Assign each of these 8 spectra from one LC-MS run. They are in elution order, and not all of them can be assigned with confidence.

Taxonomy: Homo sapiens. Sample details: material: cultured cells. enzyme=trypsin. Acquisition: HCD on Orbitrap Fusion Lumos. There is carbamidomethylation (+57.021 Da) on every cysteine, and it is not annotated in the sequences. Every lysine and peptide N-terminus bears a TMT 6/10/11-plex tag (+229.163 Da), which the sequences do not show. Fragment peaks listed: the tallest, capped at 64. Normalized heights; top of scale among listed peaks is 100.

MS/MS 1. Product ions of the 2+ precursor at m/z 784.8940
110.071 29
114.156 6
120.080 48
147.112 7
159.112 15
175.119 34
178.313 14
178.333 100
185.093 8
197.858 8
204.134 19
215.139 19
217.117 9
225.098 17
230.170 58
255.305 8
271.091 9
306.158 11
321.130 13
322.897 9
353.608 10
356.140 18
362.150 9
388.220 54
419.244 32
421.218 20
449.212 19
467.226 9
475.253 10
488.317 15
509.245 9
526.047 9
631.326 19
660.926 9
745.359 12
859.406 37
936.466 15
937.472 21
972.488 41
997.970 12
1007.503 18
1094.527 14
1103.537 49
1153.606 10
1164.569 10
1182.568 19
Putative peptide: not identified

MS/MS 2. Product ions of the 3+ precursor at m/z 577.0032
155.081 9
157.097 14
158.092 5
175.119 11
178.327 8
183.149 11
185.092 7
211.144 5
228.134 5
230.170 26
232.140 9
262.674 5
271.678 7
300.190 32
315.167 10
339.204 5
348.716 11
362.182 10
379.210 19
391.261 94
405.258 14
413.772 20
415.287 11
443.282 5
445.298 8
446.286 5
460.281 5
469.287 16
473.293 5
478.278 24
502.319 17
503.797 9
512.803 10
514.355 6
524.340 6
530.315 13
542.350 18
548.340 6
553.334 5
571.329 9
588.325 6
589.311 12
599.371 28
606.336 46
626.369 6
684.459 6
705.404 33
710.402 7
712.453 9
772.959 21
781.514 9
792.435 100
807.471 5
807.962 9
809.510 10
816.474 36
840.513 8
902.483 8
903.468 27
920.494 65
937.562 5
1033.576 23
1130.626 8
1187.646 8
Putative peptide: none found

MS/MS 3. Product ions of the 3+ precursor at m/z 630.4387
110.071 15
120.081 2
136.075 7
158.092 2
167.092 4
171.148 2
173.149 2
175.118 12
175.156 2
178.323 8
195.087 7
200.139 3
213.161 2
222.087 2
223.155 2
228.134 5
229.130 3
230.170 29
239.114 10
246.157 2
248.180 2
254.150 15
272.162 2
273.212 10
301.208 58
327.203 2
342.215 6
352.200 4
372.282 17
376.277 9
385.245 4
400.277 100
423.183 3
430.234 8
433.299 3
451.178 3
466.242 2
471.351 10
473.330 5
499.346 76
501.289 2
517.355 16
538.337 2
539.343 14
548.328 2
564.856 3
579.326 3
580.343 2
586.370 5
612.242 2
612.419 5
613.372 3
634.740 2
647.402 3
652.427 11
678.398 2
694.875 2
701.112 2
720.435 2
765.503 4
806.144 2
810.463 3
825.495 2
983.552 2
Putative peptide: unidentified

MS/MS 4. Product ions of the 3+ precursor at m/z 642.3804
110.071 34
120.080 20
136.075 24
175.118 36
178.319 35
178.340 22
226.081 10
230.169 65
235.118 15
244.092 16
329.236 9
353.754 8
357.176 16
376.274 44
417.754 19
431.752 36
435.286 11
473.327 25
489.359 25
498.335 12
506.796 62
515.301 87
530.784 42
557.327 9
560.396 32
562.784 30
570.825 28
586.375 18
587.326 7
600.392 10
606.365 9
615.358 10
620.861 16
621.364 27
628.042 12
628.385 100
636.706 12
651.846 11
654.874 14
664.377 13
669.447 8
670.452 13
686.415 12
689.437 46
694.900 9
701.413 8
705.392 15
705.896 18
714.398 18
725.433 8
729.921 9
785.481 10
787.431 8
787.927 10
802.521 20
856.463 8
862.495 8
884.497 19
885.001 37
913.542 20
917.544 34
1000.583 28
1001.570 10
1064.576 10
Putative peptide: not identified
Some peaks fit a peptide that may have been co-isolated: AVDIPHM[Oxidation]DIEALK (3+), giving y1 376.274, y2 489.359, b3 515.301, y3 560.396, b4 628.385, y4 689.437, y5 802.521, b6 862.495, y6 917.544

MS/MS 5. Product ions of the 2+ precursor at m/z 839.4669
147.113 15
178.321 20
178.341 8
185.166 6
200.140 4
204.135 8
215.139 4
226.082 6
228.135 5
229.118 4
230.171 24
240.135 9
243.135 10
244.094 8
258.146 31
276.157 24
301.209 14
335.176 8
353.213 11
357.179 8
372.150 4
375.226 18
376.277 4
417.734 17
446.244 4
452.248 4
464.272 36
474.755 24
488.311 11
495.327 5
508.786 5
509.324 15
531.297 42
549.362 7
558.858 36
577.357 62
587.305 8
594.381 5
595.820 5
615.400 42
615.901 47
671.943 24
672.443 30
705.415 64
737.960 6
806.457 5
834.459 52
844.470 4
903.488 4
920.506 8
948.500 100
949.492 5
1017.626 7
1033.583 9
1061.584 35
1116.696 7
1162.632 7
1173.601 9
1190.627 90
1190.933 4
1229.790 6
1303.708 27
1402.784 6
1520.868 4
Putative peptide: no confident match

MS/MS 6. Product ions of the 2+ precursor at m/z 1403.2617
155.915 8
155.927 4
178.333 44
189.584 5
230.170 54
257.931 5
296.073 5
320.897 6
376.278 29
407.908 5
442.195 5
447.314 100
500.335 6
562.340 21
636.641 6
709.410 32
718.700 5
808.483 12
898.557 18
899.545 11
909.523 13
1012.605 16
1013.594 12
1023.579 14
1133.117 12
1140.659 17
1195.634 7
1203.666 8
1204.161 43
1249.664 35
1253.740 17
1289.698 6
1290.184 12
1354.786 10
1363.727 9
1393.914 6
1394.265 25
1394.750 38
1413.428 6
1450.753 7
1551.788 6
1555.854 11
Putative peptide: not identified

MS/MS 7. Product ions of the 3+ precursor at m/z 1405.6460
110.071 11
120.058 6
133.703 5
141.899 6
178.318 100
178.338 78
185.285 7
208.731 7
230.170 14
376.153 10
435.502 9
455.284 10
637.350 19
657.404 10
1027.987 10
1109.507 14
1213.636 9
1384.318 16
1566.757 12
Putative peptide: no confident match

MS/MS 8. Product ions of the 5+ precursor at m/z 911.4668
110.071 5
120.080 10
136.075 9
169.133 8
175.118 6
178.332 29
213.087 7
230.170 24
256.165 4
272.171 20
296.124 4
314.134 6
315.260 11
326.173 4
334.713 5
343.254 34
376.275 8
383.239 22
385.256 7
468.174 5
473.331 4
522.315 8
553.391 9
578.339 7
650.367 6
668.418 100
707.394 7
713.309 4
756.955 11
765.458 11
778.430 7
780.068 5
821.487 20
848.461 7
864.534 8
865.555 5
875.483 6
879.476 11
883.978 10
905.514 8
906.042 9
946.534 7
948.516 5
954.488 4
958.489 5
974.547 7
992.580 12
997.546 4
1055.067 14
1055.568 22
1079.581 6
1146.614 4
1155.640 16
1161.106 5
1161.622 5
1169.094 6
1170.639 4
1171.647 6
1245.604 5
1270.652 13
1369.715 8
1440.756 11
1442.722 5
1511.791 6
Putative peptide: no reliable match